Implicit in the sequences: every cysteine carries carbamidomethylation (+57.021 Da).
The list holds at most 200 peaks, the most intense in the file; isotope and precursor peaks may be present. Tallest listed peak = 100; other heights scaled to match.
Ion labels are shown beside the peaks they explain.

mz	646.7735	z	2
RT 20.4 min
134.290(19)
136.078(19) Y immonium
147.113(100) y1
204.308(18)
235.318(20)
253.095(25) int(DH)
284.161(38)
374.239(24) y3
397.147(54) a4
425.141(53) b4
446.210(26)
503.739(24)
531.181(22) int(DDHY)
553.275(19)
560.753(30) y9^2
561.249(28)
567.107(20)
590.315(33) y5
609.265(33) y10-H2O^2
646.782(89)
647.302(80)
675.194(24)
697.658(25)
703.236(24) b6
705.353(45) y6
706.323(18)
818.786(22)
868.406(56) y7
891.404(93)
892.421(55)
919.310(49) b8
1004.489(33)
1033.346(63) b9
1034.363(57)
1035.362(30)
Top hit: GDDHYDSENIK (prob. 0.99)
PTMs: none
Molecular formula: C53H77N15O23
Error: +0.6 ppm
Termini: one end was not made by the enzyme
Order not fixed by the main ion series: G1-D2, D3-H4, S7-E8

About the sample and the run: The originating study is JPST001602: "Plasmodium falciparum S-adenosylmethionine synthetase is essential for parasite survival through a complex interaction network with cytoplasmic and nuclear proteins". Experimental condition: organism: Plasmodium falciparum; strain: NF54; extract: streptavidin pull-down of biotinylated proteins; method: nanoLC-MS/MS Orbitrap Exploris 480 DDA positive mode. Proteolysis was carried out with trypsin. Fragmentation: HCD.